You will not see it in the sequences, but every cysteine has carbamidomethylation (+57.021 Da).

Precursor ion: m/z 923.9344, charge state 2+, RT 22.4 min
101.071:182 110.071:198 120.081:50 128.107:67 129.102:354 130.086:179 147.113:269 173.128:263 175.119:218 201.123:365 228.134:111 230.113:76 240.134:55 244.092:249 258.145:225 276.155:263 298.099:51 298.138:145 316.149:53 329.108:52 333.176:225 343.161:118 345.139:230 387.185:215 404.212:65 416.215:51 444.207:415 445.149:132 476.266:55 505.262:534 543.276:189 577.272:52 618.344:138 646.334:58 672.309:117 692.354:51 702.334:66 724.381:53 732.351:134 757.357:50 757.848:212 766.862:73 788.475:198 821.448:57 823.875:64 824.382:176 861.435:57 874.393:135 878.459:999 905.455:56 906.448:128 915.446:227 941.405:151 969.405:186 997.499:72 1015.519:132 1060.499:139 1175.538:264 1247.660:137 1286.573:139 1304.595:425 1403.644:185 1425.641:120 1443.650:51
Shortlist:
- VTN(deam)QVECHPYLTQEK [95%]
Chemical formula: C79H123N21O28S
Theoretical neutral mass: 1845.8567 Da
Precursor error: -1.3 ppm
Explained intensity: 79%
Identified fragments: 101.071 is Q immonium, 110.071 is H immonium, 129.102 is y1-H2O, 130.086 is y1-NH3, 147.113 is y1, 173.128 is a2, 201.123 is b2, 228.134 is internal-QV, 230.113 is internal-TQ, 244.092 is internal-N(deam)Q, 258.145 is y2-H2O, 276.155 is y2, 298.099 is internal-CH, 298.138 is b3-H2O, 316.149 is b3, 343.161 is internal-N(deam)QV, 345.139 is internal-TN(deam)Q, 387.185 is y3-NH3, 404.212 is y3, 416.215 is a4, 444.207 is b4, 505.262 is y4, 543.276 is b5, 618.344 is y5, 672.309 is b6, 702.334 is y11(2+), 732.351 is internal-PYLTQE, 757.357 is y12-H2O(2+), 757.848 is y12-NH3(2+), 823.875 is y13(2+), 861.435 is y7-NH3, 874.393 is y14(2+), 878.459 is y7, 941.405 is a8, 969.405 is b8, 997.499 is y8-H2O, 1015.519 is y8, 1175.538 is y9, 1286.573 is y10-H2O, 1304.595 is y10, 1403.644 is y11, 1425.641 is b12-H2O, 1443.650 is b12

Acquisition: Origin (species): Homo sapiens. Sample conditions: run type: fraction series; strain: MHCC97H; material: cells; health: hepatocellular carcinoma; method: Q Exactive, data-dependent LC-MS/MS. The data were collected using HCD fragmentation.